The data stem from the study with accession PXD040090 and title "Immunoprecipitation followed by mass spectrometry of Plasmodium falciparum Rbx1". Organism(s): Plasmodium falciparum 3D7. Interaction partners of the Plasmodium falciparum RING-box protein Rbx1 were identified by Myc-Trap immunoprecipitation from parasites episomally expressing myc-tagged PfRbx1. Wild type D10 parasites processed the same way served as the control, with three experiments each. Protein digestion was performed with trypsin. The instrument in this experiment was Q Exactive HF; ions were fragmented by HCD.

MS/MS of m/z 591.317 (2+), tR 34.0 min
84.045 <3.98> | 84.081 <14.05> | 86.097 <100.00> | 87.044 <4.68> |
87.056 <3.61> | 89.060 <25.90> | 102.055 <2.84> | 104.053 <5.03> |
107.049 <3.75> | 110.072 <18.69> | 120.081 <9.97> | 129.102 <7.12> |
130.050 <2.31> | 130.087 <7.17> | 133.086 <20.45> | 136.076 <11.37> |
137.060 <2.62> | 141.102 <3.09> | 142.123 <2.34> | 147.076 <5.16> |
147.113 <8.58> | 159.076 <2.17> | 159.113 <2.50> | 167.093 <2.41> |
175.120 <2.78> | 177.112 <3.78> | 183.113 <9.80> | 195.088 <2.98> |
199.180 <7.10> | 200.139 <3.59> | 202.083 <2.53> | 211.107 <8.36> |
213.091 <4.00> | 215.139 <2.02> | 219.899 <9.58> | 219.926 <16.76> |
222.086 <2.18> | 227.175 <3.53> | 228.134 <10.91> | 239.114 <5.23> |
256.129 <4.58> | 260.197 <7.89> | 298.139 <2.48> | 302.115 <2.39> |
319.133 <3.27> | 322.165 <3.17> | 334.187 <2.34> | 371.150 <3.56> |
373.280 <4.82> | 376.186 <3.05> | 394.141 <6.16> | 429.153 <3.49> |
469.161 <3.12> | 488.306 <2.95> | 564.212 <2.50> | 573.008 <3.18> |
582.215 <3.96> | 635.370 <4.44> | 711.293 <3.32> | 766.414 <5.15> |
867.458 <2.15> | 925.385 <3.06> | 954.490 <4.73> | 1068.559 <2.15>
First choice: LNSTMFDILK - 99%
Chemical formula: C53H88N12O16S
Calculated mass: 1180.6162 Da
Intensity explained: 52%
From protein: Protein transport protein SEC16, putative (PF3D7_1119900, Q8IIG8)
Neutral mass: 1180.619 Da
Interpreted peaks:
- immonium K-NH3, 84.081
- immonium L/I, 86.097
- immonium N, 87.056
- immonium M, 104.053
- immonium F, 120.081
- y1-H2O, 129.102
- y1-NH3, 130.087
- y1, 147.113
- IL-CO internal, 199.180
- a2, 200.139
- NS internal, 202.083
- b2-NH3, 211.107
- IL internal, 227.175
- b2, 228.134
- y2, 260.197
- b3-NH3, 298.139
- y3, 373.280
- FDI internal, 376.186
- MFD internal, 394.141
- y4, 488.306
- y5, 635.370
- y6, 766.414
- y7, 867.458
- y8, 954.490